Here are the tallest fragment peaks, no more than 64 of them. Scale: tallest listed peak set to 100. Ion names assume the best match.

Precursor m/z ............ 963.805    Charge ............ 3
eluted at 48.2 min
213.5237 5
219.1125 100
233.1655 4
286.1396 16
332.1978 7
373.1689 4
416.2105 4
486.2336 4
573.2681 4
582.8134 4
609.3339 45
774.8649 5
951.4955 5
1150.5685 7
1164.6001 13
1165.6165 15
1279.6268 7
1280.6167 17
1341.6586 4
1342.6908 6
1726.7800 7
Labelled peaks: y5 = 609.3339, y8 = 951.4955, y10 = 1164.6001, y10++ = 582.8134, y11 = 1279.6268, y14++ = 774.8649, b2 = 219.1125, b3 = 332.1978, b13 = 1341.6586, b5-H2O = 486.2336, b6-H2O = 573.2681, LGD internal = 286.1396, LGDS internal = 373.1689
Proposed sequence: AFLGDSPMVASHKGPDDGRVQDAYSLR
Confidence: strong
Mods: none
Theoretical neutral mass: 2888.3875 Da
Matched intensity: 77%
Bond coverage: 7 of 26
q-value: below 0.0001
Precursor neutral mass: 2888.393 Da

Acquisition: Biological source: Microbacterium sp. Sample details: strain: HG3. Proteins were subjected to digestion with trypsin. Spectra from Q Exactive HF.